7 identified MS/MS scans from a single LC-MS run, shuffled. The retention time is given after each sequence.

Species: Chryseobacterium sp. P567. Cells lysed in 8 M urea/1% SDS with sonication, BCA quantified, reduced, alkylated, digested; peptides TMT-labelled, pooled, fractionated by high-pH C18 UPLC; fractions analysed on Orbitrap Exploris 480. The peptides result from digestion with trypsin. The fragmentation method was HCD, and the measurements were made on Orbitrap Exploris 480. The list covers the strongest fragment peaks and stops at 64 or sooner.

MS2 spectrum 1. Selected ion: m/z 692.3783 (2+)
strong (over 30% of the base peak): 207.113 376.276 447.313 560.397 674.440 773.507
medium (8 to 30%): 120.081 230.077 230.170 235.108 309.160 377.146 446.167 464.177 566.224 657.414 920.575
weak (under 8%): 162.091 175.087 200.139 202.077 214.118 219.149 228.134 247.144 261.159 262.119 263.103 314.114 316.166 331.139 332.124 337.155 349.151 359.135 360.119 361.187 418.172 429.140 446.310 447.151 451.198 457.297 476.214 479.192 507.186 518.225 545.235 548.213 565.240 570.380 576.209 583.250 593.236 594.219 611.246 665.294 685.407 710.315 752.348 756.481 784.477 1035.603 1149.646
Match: SFNDFVNIAK(+229.16) [almost certain, 99%]
Peak labels: y2 (447.313) | y4 (674.440) | a2 (207.113) | y5 (773.507) | y1 (376.276) | y3 (560.397) | imm F (120.081) | b2 (235.108) | int FND (377.146) | cleaved tag (230.170) | b4 (464.177) | int ND (230.077) | y6 (920.575) | b4-H2O (446.167) | y4-NH3 (657.414) | y7 (1035.603) | b3 (349.151) | int FN (262.119) | b3-NH3 (332.124) | int DF (263.103) | b4-NH3 (447.151) | a5 (583.250) | b5 (611.246) | int FV-CO (219.149) | b5-NH3 (594.219) | y8 (1149.646) | b5-H2O (593.236) | int NI-CO (200.139) | int FVN (361.187) | int NDFV (476.214) | int VN (214.118) | y5-NH3 (756.481) | int NI (228.134) | int FV (247.144) | b3-H2O (331.139) | b6 (710.315)
Recorded at 34.1 min

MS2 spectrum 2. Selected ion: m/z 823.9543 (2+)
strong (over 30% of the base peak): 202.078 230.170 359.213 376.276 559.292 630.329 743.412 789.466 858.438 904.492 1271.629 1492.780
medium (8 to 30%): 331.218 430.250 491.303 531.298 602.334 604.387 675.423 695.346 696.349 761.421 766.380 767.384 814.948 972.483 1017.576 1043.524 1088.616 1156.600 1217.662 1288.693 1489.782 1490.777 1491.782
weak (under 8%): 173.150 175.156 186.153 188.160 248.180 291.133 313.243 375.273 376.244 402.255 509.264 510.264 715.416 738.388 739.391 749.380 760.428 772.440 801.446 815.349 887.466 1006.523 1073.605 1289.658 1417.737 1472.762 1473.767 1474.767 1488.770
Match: (+229.16)-EAEALN(+0.98)NALDK(+229.16) [almost certain, 99%]
Peak labels: cleaved tag (230.170) | y1 (376.276) | b6 (858.438) | y5 (789.466) | b4 (630.329) | b3 (559.292) | y6 (904.492) | b5 (743.412) | b1 (359.213) | b10 (1271.629) | b2 (430.250) | y2 (491.303) | y7 (1017.576) | prec-H2O++ (814.948) | y4 (675.423) | a1 (331.218) | y8 (1088.616) | b7 (972.483) | y3 (604.387) | a3 (531.298) | b8 (1043.524) | y10 (1288.693) | a4 (602.334) | b9 (1156.600) | y9 (1217.662) | a2 (402.255) | a5 (715.416) | y5-NH3 (772.440) | y6-NH3 (887.466)
Recorded at 26.2 min

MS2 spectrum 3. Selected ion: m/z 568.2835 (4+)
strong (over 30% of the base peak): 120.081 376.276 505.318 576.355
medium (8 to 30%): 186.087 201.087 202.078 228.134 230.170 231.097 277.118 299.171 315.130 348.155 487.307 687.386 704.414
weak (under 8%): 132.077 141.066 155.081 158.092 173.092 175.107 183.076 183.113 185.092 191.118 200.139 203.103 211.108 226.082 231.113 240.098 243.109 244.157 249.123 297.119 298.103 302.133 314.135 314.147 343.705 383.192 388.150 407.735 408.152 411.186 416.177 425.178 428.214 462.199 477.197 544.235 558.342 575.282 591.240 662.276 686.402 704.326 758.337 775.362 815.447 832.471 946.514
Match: INAEFEAFTTEANQQAEK(+229.16) [almost certain, 99%]
Peak labels: imm F (120.081) | y3 (576.355) | y2 (505.318) | y1 (376.276) | b2 (228.134) | y4 (704.414) | y2-H2O (487.307) | cleaved tag (230.170) | int NA (186.087) | int AEF (348.155) | y4-NH3 (687.386) | int EF (277.118) | int AE (201.087) | int NAE (315.130) | b3 (299.171) | int TE (231.097) | int TT (203.103) | int NAE-H2O (297.119) | int NQ (243.109) | int TT-H2O (185.092) | b4 (428.214) | int FT (249.123) | y2-H2O++ (244.157) | b7 (775.362) | y5-NH3 (815.447) | y5-H2O++ (407.735) | int FT-H2O (231.113) | int NAEF (462.199) | int AE-H2O (183.076) | int AE-CO (173.092) | b6 (704.326) | y5 (832.471) | y4-H2O++ (343.705) | b2-NH3 (211.108) | y6 (946.514) | int NA-CO (158.092) | b4-NH3 (411.186) | int TEA (302.133) | int AEFE (477.197) | b5 (575.282) | y3-H2O (558.342) | int TT-CO (175.107) | y4-H2O (686.402) | int ANQ (314.147) | b7-NH3 (758.337) | a2 (200.139) | int TEAN (416.177)
Recorded at 32.6 min

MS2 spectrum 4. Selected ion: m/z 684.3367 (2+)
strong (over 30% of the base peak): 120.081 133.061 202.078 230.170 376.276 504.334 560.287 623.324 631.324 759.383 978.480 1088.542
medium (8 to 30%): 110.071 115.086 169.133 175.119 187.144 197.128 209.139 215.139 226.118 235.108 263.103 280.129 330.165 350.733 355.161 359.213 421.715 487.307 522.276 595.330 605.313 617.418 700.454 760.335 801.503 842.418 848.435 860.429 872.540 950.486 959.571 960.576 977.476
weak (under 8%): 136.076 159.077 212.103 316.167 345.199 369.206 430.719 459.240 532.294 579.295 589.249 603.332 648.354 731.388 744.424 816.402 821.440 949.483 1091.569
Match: (+229.16)-DNTAQTLDFN [almost certain, 99%]
Peak labels: imm F (120.081) | cleaved tag (230.170) | b4 (631.324) | b5 (759.383) | b8 (1088.542) | b3 (560.287) | y1 (133.061) | b6 (860.429) | b6-H2O (842.418) | y2 (280.129) | y2-NH3 (263.103) | int TLD (330.165) | a3 (532.294) | a5 (731.388) | a4 (603.332) | b2 (459.240) | b1 (345.199)
Recorded at 27.4 min

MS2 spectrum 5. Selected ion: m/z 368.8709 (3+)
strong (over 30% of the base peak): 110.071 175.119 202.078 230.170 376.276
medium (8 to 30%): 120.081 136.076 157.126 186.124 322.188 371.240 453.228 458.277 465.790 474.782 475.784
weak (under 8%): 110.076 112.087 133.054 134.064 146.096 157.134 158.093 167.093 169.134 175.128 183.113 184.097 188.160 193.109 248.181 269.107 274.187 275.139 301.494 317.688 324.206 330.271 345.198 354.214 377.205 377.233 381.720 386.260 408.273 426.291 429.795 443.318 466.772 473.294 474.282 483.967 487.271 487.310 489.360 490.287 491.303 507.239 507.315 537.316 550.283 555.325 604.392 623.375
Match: ALHMPPSPVR [almost certain, 99%]
Peak labels: imm H (110.071) | y1 (175.119) | b3 (322.188) | y3 (371.240) | y4 (458.277) | b4 (453.228) | y3++ (186.124) | y2 (274.187) | b5 (550.283) | a2 (157.134) | y1-NH3 (158.093) | y5 (555.325) | imm R-NH3 (112.087) | y5-H2O (537.316) | y6-H2O++ (317.688) | y3-NH3 (354.214)
Recorded at 17.3 min

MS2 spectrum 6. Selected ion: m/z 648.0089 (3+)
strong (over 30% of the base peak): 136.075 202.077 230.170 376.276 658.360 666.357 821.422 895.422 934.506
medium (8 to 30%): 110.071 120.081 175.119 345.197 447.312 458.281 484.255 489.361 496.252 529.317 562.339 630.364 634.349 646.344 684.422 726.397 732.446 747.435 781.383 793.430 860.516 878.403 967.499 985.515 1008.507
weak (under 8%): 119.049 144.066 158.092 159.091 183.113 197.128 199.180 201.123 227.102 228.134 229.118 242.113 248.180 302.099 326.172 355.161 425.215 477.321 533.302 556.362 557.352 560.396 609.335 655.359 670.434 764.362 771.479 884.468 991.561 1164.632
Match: (+229.16)-DIAEYLLNN(+0.98)GIASYR [almost certain, 99%]
Peak labels: b4 (658.360) | imm Y (136.075) | b5 (821.422) | y6 (666.357) | cleaved tag (230.170) | y8 (895.422) | b6 (934.506) | y7 (781.383) | y4 (496.252) | b3 (529.317) | y1 (175.119) | b2 (458.281) | y8-NH3 (878.403) | y9 (1008.507) | b1 (345.197) | a5 (793.430) | a4 (630.364) | y5 (609.335) | int LN (228.134) | y3 (425.215) | y1-NH3 (158.092) | y7-NH3 (764.362)
Recorded at 42.0 min

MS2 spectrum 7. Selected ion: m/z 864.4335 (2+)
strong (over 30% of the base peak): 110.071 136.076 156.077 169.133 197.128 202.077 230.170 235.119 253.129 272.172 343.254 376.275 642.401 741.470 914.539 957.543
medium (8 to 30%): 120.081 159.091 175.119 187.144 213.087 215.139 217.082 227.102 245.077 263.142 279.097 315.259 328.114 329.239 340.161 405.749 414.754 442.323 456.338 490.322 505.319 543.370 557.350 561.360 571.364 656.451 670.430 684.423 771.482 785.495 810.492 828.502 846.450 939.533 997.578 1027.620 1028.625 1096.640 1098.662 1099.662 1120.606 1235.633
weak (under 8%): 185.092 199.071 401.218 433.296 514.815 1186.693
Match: (+229.16)-LVEAVSEYDETLM [almost certain, 99%]
Peak labels: imm Y (136.076) | cleaved tag (230.170) | b5 (741.470) | b7 (957.543) | b4 (642.401) | b1 (343.254) | b6 (828.502) | b8 (1120.606) | b9 (1235.633) | b7-H2O (939.533) | b3 (571.364) | a1 (315.259) | b6-H2O (810.492) | a3 (543.370) | y2 (263.142) | b2 (442.323)
Recorded at 42.0 min